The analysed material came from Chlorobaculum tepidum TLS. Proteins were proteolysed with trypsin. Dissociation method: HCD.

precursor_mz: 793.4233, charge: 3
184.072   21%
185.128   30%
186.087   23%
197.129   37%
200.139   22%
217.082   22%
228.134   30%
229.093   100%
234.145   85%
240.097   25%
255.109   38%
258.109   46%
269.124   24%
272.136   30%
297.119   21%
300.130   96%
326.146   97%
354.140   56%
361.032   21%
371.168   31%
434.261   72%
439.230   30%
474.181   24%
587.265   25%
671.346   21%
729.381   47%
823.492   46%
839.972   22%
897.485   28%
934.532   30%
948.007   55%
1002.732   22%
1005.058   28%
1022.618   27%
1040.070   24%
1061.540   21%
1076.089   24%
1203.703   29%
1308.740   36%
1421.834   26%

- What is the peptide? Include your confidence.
  1. GGNAALTDEQLTNAAKYLISISK, probability 0.99

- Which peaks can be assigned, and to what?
  229.093 -> b3, 300.130 -> b4, 234.145 -> y2, 434.261 -> y4, 354.140 -> b5-NH3, 948.007 -> y17^2, 823.492 -> y7, 258.109 -> EQ internal, 1308.740 -> y12, 371.168 -> b5, 185.128 -> AL internal, 272.136 -> a4, 897.485 -> y16^2, 1022.618 -> y9, 1421.834 -> y13, 240.097 -> EQ-H2O internal, 1040.070 -> y19^2, 474.181 -> TDEQ internal, 186.087 -> NA internal, 839.972 -> y15^2, 200.139 -> AK internal, 217.082 -> TD internal